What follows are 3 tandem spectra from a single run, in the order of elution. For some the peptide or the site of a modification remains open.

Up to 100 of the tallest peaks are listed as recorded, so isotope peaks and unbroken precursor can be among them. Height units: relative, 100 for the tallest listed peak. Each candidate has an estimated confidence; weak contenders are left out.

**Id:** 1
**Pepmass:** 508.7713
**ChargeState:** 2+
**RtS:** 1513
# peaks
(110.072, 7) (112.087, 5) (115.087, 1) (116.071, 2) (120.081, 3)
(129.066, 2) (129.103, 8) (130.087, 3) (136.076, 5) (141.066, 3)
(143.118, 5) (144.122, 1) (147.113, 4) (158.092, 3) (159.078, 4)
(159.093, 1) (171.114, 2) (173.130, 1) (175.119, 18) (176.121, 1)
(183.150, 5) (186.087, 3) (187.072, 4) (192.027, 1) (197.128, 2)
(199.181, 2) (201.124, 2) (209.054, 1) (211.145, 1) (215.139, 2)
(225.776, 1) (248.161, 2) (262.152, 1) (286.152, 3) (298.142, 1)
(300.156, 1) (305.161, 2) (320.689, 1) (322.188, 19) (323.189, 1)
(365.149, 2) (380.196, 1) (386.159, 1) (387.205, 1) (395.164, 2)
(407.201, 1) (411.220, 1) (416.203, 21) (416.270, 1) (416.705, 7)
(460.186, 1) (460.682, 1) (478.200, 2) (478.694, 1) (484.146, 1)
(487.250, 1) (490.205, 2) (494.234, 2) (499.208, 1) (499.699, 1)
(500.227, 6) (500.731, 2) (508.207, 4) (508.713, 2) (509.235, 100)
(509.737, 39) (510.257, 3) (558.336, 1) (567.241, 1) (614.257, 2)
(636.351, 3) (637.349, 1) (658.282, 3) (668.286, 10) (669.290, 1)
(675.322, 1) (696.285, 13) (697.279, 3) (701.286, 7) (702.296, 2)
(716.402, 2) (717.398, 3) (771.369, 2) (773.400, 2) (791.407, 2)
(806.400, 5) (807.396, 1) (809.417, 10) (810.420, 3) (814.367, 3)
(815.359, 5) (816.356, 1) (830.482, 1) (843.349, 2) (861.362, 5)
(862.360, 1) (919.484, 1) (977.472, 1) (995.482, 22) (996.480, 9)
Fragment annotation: -
Interpretation: unknown
Precursor neutral mass: 1015.528 Da

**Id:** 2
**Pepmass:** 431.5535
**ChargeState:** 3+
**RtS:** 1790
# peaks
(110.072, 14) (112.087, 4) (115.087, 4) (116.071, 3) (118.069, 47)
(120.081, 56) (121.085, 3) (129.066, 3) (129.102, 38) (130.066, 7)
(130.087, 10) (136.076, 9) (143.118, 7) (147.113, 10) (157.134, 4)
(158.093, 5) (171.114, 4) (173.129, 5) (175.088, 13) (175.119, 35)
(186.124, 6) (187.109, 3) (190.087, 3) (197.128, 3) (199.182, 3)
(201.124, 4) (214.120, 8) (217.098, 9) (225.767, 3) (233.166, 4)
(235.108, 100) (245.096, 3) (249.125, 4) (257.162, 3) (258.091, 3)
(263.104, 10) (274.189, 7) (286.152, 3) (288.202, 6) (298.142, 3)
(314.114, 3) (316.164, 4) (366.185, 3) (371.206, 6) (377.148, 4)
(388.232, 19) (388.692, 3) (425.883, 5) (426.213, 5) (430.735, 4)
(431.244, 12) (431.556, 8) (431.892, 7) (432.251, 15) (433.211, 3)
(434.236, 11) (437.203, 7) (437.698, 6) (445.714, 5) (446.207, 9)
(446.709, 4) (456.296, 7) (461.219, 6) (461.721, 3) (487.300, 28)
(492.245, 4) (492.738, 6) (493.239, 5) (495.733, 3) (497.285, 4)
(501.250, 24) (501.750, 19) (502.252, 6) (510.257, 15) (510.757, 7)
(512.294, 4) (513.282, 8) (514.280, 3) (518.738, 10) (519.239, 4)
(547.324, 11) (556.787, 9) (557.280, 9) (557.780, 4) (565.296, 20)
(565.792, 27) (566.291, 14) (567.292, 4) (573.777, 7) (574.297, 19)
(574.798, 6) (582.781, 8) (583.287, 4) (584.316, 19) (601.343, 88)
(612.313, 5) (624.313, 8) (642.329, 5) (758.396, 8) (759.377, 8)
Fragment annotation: -
Interpretation: none found
Precursor neutral mass: 1291.639 Da

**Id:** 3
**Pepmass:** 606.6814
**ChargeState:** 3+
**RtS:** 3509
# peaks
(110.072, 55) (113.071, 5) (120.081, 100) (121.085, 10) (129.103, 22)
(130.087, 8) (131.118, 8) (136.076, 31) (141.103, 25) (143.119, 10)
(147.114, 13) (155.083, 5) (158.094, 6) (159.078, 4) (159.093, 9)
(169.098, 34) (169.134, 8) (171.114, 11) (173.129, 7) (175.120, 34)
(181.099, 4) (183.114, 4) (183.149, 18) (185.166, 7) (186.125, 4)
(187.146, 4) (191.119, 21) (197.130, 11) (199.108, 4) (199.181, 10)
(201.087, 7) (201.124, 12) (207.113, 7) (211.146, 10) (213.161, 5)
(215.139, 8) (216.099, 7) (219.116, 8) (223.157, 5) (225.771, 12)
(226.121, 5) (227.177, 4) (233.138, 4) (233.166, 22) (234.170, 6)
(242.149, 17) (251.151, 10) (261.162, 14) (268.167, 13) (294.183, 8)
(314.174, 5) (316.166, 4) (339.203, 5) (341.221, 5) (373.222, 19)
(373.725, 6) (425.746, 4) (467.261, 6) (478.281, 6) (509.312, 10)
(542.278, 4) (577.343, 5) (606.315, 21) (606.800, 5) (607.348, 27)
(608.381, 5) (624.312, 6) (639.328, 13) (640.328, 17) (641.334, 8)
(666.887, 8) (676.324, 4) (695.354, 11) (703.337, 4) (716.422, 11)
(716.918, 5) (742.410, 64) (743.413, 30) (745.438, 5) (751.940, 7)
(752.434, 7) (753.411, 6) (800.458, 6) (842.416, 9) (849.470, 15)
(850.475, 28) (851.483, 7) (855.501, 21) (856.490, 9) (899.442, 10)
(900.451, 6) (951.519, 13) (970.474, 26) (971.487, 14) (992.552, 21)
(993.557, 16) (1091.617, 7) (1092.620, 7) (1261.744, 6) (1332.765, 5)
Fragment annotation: -
Interpretation: none found
Precursor neutral mass: 1817.022 Da

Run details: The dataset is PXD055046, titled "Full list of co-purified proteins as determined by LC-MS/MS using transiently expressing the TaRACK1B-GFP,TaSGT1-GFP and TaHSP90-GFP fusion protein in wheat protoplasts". Organism: Triticum aestivum. Protoplasts harvested 16 h after transfection, lysed, immunoprecipitated on beads, glycine elution; SDS lysis, overnight trypsin digestion, C18 desalting; nanoLC (Easy nLC) Q Exactive LC-MS/MS, data-dependent acquisition. Experimental condition: material: protoplasts; genotype: transient expression of TaSGT1-GFP; treatment: bait TaSGT1-GFP; time: 16 h after transfection; extract: immunoprecipitation eluate. Proteins were subjected to digestion with trypsin. Fragmentation used: HCD.